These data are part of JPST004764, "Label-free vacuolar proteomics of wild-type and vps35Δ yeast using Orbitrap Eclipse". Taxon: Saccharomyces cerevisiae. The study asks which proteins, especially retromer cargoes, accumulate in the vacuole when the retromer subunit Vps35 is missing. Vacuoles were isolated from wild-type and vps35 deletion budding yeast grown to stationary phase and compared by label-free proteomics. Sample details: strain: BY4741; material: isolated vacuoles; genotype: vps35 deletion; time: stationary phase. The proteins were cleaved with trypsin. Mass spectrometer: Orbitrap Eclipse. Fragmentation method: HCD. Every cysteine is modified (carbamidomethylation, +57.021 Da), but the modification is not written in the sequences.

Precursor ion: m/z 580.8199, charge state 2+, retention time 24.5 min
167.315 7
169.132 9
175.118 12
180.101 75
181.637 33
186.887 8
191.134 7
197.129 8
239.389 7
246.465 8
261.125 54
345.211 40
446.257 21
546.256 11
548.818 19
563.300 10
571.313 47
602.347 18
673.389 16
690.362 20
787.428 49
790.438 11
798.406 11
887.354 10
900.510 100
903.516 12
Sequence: IM[Oxidation]INAGVTPTK
Assignment confidence: 0.99
Not ruled out: none found
Elemental formula: C50H89N13O16S; Theoretical neutral mass: 1159.6271 Da; Error: -1.6 ppm; Explained intensity: 54%; Bonds covered: 6 of 10; Measured neutral mass: 1159.625 Da; Residues the ladder does not order: I1-M2, G6-V7, P9-K11
Assignments: 197.129 b2-CH4SO, 261.125 b2, 345.211 y3, 446.257 y4, 548.818 precursor-CH4SO(2+), 602.347 y6, 673.389 y7, 787.428 y8, 798.406 b8-H2O, 900.510 y9